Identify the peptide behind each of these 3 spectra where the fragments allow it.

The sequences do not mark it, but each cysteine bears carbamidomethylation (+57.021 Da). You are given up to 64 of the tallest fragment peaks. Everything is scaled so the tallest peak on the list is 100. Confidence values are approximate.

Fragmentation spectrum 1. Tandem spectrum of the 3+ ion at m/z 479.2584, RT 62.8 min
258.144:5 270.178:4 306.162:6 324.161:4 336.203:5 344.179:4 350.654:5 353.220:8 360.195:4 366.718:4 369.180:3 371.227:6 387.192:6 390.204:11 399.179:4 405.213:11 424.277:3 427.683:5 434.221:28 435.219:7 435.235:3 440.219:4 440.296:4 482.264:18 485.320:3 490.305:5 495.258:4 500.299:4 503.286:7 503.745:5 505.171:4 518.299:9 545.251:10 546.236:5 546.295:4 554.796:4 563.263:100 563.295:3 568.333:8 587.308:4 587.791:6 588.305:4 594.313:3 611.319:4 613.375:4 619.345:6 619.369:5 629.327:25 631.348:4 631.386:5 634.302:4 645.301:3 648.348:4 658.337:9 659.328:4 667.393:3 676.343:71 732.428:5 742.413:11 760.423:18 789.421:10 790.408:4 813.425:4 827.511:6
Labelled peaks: 258.144 (b2), 306.162 (y2), 353.220 (b3-H2O), 371.227 (b3), 390.204 (internal LEF), 434.221 (y3), 482.264 (b4-H2O), 503.286 (internal LEFL), 518.299 (internal KLEF), 545.251 (y4-H2O), 546.236 (y4-NH3), 563.263 (y4), 629.327 (b5-H2O), 658.337 (y5-H2O), 659.328 (y5-NH3), 676.343 (y5), 732.428 (a6), 742.413 (b6-H2O), 760.423 (b6), 789.421 (y6)
Match: EKLEFLLEQMR
Match probability: 0.50
Close rivals: EKIEFLLEQMR (prob. 0.50)
The sequence fits with Ile and with Leu.

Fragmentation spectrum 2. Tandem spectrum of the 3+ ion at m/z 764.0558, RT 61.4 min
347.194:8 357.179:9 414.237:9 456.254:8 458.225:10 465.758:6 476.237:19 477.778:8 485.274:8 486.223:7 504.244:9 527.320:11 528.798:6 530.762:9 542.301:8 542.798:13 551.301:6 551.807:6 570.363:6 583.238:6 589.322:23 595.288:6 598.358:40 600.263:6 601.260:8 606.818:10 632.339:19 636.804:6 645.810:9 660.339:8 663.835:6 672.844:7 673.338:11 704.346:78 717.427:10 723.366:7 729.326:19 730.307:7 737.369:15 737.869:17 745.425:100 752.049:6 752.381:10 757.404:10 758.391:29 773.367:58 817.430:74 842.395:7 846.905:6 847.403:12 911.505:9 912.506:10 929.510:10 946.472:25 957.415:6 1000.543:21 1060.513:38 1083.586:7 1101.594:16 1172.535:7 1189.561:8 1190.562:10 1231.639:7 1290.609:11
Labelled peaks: 347.194 (y3), 357.179 (internal NEI), 414.237 (b4), 456.254 (b9-H2O^2), 458.225 (y4-H2O), 476.237 (y4), 486.223 (internal ENEI), 527.320 (b5), 530.762 (y9^2), 542.301 (b11-H2O^2), 551.301 (b11^2), 551.807 (b11^2 M+1), 570.363 (a6), 589.322 (y5), 595.288 (y10^2), 598.358 (b6), 600.263 (internal PSATEN), 606.818 (b12-H2O^2), 636.804 (y11-H2O^2), 645.810 (y11^2), 663.835 (b13-H2O^2), 672.844 (b13^2), 704.346 (y6), 717.427 (a7), 737.369 (b14^2), 737.869 (b14^2 M+1), 745.425 (b7), 773.367 (y14^2), 817.430 (y7), 846.905 (y15^2), 911.505 (b9-H2O), 912.506 (b9-H2O M+1), 929.510 (b9), 946.472 (y8), 1000.543 (b10), 1060.513 (y9), 1083.586 (b11-H2O), 1101.594 (b11), 1172.535 (y10-NH3), 1189.561 (y10), 1190.562 (y10 M+1), 1290.609 (y11)
Match: LKGDIAFPSATENEIDIEEAK
Match probability: 0.50
Close rivals: LKGDIAFPSATENEIDLEEAK (prob. 0.50)
The sequence fits with Ile and with Leu.

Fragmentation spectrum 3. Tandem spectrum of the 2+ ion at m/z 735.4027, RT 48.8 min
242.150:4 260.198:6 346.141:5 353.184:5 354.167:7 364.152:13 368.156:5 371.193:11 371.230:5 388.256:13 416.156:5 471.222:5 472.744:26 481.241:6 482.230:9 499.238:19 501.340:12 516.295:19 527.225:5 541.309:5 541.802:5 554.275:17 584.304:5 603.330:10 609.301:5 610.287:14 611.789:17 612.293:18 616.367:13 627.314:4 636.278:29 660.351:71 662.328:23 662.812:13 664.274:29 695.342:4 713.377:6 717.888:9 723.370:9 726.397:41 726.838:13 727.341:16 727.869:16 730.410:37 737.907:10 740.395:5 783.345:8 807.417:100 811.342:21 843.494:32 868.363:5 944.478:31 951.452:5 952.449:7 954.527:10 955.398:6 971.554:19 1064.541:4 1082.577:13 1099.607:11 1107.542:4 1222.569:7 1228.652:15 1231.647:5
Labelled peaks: 242.150 (b2), 260.198 (y2), 353.184 (b3-H2O), 354.167 (b3-NH3), 371.193 (b3), 371.230 (y3-NH3), 388.256 (y3), 471.222 (internal QLND), 481.241 (b4-H2O), 482.230 (b4-NH3), 501.340 (y4), 541.309 (y9-H2O^2), 609.301 (b5-H2O), 610.287 (b5-NH3), 616.367 (y5), 627.314 (b5), 713.377 (y6-NH3), 723.370 (b6-NH3), 726.397 (p-H2O^2), 730.410 (y6), 740.395 (b6), 843.494 (y7), 951.452 (b8-H2O), 954.527 (y8-NH3), 971.554 (y8), 1064.541 (b9-H2O), 1082.577 (y9-NH3), 1099.607 (y9), 1228.652 (y10)
Match: QLEQQLNDLQIK
Match probability: 0.50
Close rivals: QLEQQLNDIQIK (prob. 0.50)
The sequence fits with Ile and with Leu.

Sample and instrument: Source species: Adineta vaga. Conditions of this sample: material: whole animal soluble protein extract. The protein sample was treated with trypsin for digestion. Which instrument? timsTOF Pro.